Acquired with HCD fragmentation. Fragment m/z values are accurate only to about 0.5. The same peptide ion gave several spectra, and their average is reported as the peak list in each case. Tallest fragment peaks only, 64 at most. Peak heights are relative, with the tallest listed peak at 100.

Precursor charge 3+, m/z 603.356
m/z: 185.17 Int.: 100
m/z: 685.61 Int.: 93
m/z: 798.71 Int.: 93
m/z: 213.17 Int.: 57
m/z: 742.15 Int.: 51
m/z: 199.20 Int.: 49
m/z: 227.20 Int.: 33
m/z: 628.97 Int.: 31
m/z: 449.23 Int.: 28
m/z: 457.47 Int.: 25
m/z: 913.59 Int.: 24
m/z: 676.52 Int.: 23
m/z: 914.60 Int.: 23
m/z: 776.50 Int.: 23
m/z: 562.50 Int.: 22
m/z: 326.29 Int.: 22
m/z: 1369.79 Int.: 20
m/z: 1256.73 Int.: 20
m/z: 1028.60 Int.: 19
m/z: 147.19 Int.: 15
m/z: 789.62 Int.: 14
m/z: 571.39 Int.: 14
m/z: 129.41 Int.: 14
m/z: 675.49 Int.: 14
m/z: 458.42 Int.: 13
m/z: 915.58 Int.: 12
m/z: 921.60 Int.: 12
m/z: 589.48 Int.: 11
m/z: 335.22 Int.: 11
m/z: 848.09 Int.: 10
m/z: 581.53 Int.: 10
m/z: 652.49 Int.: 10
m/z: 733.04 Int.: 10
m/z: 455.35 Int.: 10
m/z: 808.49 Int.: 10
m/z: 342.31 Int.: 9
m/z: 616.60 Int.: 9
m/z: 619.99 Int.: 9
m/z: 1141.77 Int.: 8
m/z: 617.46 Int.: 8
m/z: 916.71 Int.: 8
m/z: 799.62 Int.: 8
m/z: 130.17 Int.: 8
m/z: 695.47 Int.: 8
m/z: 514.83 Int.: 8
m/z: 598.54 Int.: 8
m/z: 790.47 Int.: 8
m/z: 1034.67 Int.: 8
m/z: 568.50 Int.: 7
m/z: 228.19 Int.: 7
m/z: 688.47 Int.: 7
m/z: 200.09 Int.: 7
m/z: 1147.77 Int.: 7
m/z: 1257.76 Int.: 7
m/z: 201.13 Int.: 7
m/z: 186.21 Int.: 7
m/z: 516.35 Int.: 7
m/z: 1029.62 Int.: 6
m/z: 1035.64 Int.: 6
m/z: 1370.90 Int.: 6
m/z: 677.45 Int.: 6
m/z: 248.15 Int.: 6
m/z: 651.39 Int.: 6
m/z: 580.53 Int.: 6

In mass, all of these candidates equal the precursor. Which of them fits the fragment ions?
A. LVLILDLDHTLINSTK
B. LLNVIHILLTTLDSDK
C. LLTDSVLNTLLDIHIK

A fits best.

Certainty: very high
Explained peaks: 185.17 a2 | 685.61 y12(2+) | 798.71 y14(2+) | 213.17 b2 | 742.15 y13(2+) | 628.97 y11(2+) | 449.23 y4 | 457.47 y8(2+) or y12(3+) | 913.59 y8 | 676.52 y12-H2O(2+) | 776.50 y7 | 562.50 y5 or y10-H2O(2+) | 326.29 b3 | 1369.79 y12 | 1256.73 y11 | 1028.60 y9 | 147.19 y1 | 789.62 y14-H2O(2+) | 571.39 y10(2+) | 675.49 y6 | 335.22 y3 | 848.09 y15(2+) | 733.04 y13-H2O(2+) | 619.99 y11-H2O(2+) | 1141.77 y10 | 514.83 y9(2+) | 1257.76 y11+i | 1029.62 y9+i | 1370.90 y12+i | 248.15 y2